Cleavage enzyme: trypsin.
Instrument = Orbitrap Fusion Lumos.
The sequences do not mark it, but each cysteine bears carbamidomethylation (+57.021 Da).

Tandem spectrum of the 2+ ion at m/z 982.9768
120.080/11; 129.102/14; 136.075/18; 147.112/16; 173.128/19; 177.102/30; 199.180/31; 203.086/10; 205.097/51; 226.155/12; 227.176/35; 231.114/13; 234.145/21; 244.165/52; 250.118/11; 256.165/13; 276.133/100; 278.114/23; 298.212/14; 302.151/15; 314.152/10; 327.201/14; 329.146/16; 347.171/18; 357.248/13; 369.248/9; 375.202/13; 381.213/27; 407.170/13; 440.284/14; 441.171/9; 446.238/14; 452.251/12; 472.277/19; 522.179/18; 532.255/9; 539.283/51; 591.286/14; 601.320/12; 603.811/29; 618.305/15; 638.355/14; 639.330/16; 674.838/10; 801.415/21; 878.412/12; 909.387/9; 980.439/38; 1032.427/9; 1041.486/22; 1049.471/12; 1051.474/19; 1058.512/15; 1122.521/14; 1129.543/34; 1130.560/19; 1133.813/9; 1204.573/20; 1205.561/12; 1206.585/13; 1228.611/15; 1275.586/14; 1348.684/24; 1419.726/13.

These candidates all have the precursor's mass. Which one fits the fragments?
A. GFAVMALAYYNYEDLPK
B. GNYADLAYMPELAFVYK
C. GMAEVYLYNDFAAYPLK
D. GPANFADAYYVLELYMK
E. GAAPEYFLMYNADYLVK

GFAVMALAYYNYEDLPK, listed as A.

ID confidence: 98%
Peak labels:
147.112 y1
244.165 y2
357.248 y3
472.277 y4
601.320 y5
1041.486 y8
1275.586 y10
205.097 b2
276.133 b3
375.202 b4
129.102 y1-H2O
226.155 y2-H2O
177.102 a2
256.165 int. ALA
302.151 int. AVM
522.179 int. NYED
120.080 immonium F
136.075 immonium Y